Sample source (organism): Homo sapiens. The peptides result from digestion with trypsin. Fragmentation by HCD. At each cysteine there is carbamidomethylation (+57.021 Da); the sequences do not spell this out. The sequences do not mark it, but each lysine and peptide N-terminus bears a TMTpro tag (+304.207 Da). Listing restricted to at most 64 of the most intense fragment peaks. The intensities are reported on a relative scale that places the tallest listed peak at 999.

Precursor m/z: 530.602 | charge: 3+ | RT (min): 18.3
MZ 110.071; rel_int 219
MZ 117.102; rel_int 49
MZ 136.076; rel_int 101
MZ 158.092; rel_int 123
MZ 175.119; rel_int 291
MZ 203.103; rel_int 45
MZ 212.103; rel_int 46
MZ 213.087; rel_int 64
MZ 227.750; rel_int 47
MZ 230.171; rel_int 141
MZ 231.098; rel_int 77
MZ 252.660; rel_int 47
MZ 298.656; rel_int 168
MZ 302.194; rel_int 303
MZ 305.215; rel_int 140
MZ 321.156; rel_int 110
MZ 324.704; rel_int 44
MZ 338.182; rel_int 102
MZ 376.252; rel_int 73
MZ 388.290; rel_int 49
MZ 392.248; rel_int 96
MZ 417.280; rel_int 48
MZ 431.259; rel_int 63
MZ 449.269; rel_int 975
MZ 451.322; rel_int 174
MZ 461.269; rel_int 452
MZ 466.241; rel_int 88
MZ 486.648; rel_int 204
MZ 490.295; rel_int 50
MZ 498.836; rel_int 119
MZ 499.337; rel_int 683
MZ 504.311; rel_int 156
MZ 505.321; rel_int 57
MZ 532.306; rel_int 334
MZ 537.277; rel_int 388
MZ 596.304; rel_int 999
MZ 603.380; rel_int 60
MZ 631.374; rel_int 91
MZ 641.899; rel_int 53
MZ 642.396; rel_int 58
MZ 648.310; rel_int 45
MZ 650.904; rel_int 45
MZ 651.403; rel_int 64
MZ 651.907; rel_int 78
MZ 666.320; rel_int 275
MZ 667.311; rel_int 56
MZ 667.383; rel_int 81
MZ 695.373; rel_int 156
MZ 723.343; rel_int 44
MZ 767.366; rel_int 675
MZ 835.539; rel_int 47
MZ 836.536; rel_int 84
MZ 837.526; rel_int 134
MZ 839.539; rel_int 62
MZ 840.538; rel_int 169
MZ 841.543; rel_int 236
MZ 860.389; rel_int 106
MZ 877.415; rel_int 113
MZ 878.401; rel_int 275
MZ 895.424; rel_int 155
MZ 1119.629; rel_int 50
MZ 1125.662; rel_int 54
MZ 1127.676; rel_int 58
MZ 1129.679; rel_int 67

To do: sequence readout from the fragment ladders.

The precursor's neutral mass is 1588.784 Da, given m/z 530.602 and charge 3+.

y-ion series, C-terminus onward, starting at 19.018 (water plus a proton):
y1 175.119: +156.101 = R
y2 338.182: +163.063 = Y
y3 466.241: +128.059 = Q
y4 537.277: +71.036 = A
y5 666.320: +129.043 = E
y6 767.366: +101.046 = T
y7 895.424: +128.058 = Q
MH+ exceeds the last y ion by 694.37, corresponding to unidentified residues

b series read N-terminus first; origin at a proton (1.007):
b1 392.248: +391.241 = S with the terminal +304.21
b2 449.269: +57.021 = G
b3 596.304: +147.035 = M(+15.99)
b4 695.373: +99.069 = V

The matched peptide reads SGM(ox)VQTEAQYR and has a calculated mass of 1588.784 Da.

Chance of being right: 0.99
Annotation: 596.304: b3, 449.269: b2, 767.366: y6, 537.277: y4, 532.306: b3-CH4SO, 175.119: y1, 666.320: y5, 878.401: y7-NH3, 695.373: b4, 895.424: y7, 305.215: cleaved tag, 158.092: y1-NH3, 877.415: y7-H2O, 321.156: y2-NH3, 338.182: y2, 136.076: Imm-Y, 392.248: b1, 631.374: b4-CH4SO, 466.241: y3, 231.098: TE internal, 213.087: TE-H2O internal, 431.259: b2-H2O, 203.103: TE-CO internal, 648.310: y5-H2O